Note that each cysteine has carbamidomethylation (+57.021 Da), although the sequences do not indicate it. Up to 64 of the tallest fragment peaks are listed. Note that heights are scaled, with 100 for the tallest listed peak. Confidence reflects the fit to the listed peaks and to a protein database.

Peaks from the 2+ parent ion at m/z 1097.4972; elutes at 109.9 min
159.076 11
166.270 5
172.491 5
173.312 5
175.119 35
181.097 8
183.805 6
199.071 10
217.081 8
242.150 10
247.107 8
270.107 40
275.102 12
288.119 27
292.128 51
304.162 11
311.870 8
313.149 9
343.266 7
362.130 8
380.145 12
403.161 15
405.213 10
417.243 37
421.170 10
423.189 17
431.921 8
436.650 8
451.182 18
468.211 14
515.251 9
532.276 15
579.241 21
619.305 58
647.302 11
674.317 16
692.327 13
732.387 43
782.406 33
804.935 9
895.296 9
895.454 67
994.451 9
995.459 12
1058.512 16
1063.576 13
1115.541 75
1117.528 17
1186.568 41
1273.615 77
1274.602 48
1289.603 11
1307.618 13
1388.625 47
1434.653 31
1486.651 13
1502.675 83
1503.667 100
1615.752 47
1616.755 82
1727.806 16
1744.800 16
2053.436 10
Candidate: ASEYQLNDSAGYYLSDLER - very high, 99%
Modified residues: none; Molecular formula: C95H140N24O36; Intensity explained: 75%; Backbone bonds with an ion: 17 of 18; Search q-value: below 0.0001; Protein match: Guanine nucleotide-binding protein G(t) subunit alpha-1 (Gnat1, P20612); Residues: 139-157; Protein's organism: Mus musculus; Measured neutral mass: 2192.980 Da; Residues the ladder does not order: A1-S2
Matched peaks: b2 (159.08), y1 (175.12), internal SE-H2O (199.07), internal SE (217.08), internal QL (242.15), b3-H2O (270.11), b3 (288.12), internal YQ (292.13), y2 (304.16), internal SEY (380.15), internal EYQ-H2O (403.16), internal YQL (405.21), y3 (417.24), internal EYQ (421.17), a4 (423.19), b4 (451.18), y4-NH3 (515.25), y4 (532.28), b5 (579.24), y5 (619.31), b6-H2O (674.32), b6 (692.33), y6 (732.39), y7 (895.45), y8 (1058.51), y9 (1115.54), y10 (1186.57), y11 (1273.62), y12 (1388.63), y13 (1502.68), y13 iso1 (1503.67), y14 (1615.75), y14 iso1 (1616.76)

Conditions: organism=Mus musculus. Sample details: material: retina; genotype: wild type; health: healthy; time: postnatal day 38; setting: dark rearing to postnatal day 28, then cyclic light rearing for 9 days; sex: female. The digest was prepared with trypsin. Fragmentation was carried out by HCD, with Q Exactive as the instrument.